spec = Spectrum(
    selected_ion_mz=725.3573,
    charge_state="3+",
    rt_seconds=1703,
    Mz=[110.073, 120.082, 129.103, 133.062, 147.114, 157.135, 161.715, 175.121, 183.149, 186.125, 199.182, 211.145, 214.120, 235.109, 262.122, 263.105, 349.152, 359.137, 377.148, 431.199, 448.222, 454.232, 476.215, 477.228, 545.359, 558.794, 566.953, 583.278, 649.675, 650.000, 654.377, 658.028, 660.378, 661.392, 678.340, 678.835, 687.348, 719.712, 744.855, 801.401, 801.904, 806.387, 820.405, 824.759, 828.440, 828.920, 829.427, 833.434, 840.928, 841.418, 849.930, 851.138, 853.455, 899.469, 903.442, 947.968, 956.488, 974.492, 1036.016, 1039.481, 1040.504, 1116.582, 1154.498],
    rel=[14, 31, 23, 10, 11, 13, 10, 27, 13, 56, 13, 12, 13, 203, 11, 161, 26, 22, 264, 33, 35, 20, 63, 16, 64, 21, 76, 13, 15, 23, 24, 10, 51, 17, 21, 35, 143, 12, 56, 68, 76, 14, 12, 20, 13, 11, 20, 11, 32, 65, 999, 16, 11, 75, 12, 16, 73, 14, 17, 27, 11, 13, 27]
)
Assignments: {"y1": 175.121, "y4": 545.359, "y5": 660.378, "y10": 1116.582, "y10²⁺": 558.794, "y12²⁺": 687.348, "y13²⁺": 744.855, "y14²⁺": 801.401, "y15²⁺": 849.930, "y16²⁺": 899.469, "y17²⁺": 956.488, "b2": 263.105, "b3": 377.148, "b4": 476.215, "y7-H2O": 828.440, "y7-NH3": 829.427, "y12-H2O²⁺": 678.340, "y12-NH3²⁺": 678.835, "y15-H2O²⁺": 840.928, "y15-NH3²⁺": 841.418, "y17-NH3²⁺": 947.968, "b3-H2O": 359.137, "a2": 235.109, "a3": 349.152, "a4": 448.222, "internal-PL-CO": 183.149, "internal-NV-CO": 186.125, "internal-PL": 211.145, "internal-NV": 214.120, "internal-FN": 262.122, "internal-PLDQ": 454.232, "internal-PLDQE": 583.278, "F immonium": 120.082, "y14²⁺+i": 801.904}
Top hit: DFNVPLDQEGNVADDTRIR
P(correct): 0.99
Modifications: none
Calculated monoisotopic mass: 2173.0400 Da
Error: +4.6 ppm
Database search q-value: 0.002
Source protein: Phosphoglycerate kinase (pgk, A0A1M6C497)
Residues: 20-38

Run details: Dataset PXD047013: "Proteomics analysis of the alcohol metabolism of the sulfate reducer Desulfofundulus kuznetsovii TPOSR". Sample origin: Desulfofundulus sp. TPOSR. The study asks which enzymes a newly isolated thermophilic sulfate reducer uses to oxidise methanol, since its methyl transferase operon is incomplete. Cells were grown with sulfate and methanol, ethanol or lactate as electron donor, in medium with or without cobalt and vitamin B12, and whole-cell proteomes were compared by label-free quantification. Sample conditions: strain: TPOSR (DSM 110707); genome: GCF_011393055.1; material: cells; treatment: methanol (20 mM) as electron donor; time: mid-exponential phase. Protease: trypsin. Spectra were acquired by HCD fragmentation; the instrument was Orbitrap Exploris 480.